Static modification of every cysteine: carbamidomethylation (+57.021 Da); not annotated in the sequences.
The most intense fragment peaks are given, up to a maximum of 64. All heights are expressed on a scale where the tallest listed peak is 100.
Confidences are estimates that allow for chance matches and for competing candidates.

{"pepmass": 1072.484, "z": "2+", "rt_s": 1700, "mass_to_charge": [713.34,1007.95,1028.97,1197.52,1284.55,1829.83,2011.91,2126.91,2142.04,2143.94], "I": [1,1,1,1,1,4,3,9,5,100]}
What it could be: {"WQQGNVFSCSVMHEALHN": "90%"}
Mods: only the fixed ones | Calculated monoisotopic mass: 2142.9364 Da | Bonds covered: 5 of 17 | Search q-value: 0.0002 | Neutral mass: 2142.953 Da
Assigned peaks: {"b6": 713.34, "y10": 1197.52, "y11": 1284.55, "y16": 1829.83, "b17": 2011.91, "precursor": 2143.94}

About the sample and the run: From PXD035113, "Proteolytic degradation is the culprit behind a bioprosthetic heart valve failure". The sample was taken from Homo sapiens. Proteolysis: trypsin. The measurements were made on maXis.